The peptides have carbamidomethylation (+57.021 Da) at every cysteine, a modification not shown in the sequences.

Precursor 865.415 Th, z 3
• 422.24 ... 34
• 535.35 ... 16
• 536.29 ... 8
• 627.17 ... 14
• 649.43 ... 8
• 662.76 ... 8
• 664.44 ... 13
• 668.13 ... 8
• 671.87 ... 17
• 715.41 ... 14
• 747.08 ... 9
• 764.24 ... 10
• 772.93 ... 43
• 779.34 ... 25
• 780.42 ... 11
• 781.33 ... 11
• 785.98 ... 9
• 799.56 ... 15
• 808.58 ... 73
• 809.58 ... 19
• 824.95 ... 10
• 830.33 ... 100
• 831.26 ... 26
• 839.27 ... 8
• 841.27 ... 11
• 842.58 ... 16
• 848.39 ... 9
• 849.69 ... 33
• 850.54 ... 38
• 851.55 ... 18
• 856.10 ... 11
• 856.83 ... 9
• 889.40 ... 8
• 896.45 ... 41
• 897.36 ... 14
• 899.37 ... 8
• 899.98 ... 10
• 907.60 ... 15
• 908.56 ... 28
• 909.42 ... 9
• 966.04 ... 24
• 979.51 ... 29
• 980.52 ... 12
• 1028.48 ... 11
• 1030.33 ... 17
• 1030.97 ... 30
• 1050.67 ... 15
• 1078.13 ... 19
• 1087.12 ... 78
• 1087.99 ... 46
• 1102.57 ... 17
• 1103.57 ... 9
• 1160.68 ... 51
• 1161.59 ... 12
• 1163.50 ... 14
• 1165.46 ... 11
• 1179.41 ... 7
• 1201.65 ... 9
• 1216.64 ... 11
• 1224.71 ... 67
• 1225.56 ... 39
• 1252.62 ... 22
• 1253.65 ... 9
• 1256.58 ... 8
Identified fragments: 422.24 -> y3 +FQK, 535.35 -> y4 +I, 664.44 -> y5 +E, 779.34 -> y6 +D, 979.51 -> y8 +IS, 1050.67 -> y9 +A, 1165.46 -> y10 +D, 1252.62 -> y11 +S, 849.69 -> y15++, 907.60 -> y16++ +D, 1163.50 -> y21++, 781.33 -> b7, 896.45 -> b8 +D, 671.87 -> b12++, 715.41 -> b13++ +S, 772.93 -> b14++ +D, 808.58 -> b15++ +A, 908.56 -> b17++ +IS, 966.04 -> b18++ +D, 1087.12 -> b20++ +EI, 1160.68 -> b21++ +F, 1224.71 -> b22++ +Q, 848.39 -> y7-H2O, 856.10 -> b16-H2O++, 1078.13 -> b20-H2O++, 780.42 -> y6 iso1, 897.36 -> b8 iso1, 980.52 -> y8 iso1, 1253.65 -> y11 iso1
Candidate sequences:
- IRPADDIDPDSFSDAISDEIFQK - 0.99
Modified residues: none | Monoisotopic mass: 2593.2184 Da | Bond coverage: 13 of 22 | Neutral mass: 2593.223 Da | Residues the ladder does not order: I1-R2, P3-I7, P9-F12, I16-S17

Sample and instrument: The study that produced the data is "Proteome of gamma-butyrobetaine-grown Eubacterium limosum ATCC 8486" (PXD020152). This sample is of Eubacterium limosum origin. Experimental condition: strain: ATCC 8486; genome: CP019962.1; material: cells; treatment: gamma-butyrobetaine as growth substrate; dose: 50 mM; medium: defined anaerobic low salt medium. Digestion was done with trypsin. The instrument was Orbitrap Fusion. MS2 resolution: low (0.5 m/z tolerance).